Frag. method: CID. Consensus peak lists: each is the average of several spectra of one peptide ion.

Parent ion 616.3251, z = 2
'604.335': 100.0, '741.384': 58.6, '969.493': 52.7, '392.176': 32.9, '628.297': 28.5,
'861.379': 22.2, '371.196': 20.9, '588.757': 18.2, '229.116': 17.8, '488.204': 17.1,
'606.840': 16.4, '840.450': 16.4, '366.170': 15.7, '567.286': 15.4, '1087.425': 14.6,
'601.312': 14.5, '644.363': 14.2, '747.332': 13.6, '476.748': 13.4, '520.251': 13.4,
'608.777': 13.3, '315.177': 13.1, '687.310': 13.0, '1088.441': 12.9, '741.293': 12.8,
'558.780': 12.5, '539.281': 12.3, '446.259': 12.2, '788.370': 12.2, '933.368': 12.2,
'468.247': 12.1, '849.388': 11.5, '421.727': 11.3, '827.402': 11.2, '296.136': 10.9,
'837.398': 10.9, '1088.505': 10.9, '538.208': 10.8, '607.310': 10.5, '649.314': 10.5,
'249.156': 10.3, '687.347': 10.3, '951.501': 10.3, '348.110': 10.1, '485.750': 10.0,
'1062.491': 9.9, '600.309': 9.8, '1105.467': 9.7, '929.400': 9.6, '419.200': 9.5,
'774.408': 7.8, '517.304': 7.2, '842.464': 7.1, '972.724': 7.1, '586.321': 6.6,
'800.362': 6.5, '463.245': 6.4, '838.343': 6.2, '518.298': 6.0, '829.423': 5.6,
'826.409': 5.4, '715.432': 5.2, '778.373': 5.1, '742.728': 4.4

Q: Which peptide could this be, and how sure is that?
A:
1. VYEVHSASLAR | very high, 99%

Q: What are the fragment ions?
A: 229.116 is int. EV; 366.170 is int. EVH; 371.196 is y7++; 392.176 is b3+; 446.259 is y4+; 517.304 is y5+; 520.251 is b10-H2O++; 586.321 is y6-H2O+; 600.309 is a5+; 604.335 is y6+; 607.310 is parent-H2O++; 628.297 is b5+; 741.384 is y7+; 840.450 is y8+; 969.493 is y9+